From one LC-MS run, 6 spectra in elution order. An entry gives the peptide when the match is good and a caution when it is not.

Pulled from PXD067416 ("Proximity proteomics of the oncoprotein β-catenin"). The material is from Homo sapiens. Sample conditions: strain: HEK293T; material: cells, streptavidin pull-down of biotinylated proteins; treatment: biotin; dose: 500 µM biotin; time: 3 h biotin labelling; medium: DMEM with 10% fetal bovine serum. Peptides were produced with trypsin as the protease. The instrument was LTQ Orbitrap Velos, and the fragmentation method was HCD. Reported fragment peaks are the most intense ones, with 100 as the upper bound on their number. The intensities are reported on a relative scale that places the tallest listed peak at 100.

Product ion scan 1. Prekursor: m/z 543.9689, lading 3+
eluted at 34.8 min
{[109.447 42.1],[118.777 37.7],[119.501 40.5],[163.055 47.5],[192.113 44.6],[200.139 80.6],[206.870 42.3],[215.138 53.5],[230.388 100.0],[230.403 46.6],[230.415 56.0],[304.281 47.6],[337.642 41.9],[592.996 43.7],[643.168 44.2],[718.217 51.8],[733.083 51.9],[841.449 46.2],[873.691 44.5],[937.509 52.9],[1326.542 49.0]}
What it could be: none found

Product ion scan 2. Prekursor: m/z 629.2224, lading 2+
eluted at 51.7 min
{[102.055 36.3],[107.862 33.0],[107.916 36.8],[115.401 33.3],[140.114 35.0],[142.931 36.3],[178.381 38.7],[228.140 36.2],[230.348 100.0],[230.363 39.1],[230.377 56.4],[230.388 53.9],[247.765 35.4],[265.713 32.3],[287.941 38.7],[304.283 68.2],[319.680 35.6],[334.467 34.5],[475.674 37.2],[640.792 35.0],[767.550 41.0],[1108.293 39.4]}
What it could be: unidentified

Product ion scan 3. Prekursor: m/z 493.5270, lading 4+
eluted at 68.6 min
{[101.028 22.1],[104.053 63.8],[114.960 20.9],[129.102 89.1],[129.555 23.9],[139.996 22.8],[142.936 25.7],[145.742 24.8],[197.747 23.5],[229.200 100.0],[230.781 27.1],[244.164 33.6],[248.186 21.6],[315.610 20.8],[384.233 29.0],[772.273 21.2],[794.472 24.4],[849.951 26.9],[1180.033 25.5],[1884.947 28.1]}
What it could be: no peptide assigned

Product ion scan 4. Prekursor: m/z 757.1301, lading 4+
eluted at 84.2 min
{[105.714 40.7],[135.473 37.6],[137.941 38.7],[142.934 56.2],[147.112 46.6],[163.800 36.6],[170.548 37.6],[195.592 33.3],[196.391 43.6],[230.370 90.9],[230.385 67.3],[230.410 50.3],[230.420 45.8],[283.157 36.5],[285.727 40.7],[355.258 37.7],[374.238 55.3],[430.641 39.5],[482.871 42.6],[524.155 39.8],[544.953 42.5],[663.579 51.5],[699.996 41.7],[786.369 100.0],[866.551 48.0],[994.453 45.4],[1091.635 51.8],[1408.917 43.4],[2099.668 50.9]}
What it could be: unidentified

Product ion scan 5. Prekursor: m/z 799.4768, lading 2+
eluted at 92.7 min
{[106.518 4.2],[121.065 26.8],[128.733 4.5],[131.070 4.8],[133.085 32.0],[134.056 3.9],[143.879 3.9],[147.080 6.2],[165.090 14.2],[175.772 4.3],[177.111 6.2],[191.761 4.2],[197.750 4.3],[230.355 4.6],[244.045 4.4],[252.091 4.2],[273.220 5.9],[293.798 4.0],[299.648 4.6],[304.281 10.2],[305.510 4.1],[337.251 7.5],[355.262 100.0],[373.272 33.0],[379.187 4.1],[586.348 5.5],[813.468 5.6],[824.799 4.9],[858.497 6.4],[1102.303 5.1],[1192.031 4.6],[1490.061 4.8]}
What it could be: unidentified

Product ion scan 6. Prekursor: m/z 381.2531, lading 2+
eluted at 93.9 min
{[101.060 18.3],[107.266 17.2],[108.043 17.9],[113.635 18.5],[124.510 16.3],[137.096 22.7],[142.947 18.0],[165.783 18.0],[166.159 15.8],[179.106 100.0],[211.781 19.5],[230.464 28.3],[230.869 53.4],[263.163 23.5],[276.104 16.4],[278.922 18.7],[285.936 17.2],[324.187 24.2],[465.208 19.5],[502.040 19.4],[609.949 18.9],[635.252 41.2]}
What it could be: no reliable match